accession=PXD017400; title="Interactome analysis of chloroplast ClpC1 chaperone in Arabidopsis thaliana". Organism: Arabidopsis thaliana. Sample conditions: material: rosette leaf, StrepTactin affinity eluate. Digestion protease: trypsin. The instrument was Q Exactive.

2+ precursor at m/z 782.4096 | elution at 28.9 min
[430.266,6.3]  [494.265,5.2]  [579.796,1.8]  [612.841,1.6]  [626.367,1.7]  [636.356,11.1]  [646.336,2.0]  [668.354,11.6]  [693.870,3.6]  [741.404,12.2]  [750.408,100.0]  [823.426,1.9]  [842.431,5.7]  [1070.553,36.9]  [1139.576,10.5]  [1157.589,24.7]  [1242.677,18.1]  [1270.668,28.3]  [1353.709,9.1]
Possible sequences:
1. LDLAGRDLTDSLM[Oxidation]K (probable, 90%)
Chemical formula: C65H114N18O24S
Explained intensity: 91%
Bond coverage: 6 of 13
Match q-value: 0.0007
Measured neutral mass: 1562.805 Da
Residues whose order the peaks leave open: L1-D2, L3-R6, L8-D10, M13-K14
Ions assigned:
[430.266,6.3] [y4-CH4SO]  [494.265,5.2] [y4]  [579.796,1.8] [?]  [612.841,1.6] [?]  [626.367,1.7] [b6]  [636.356,11.1] [y12-CH4SO^2]  [646.336,2.0] [?]  [668.354,11.6] [y12^2]  [693.870,3.6] [?]  [741.404,12.2] [?]  [750.408,100.0] [precursor-CH4SO^2]  [823.426,1.9] [y7]  [842.431,5.7] [?]  [1070.553,36.9] [b10]  [1139.576,10.5] [b11-H2O]  [1157.589,24.7] [b11]  [1242.677,18.1] [a12]  [1270.668,28.3] [b12]  [1353.709,9.1] [b13-CH4SO]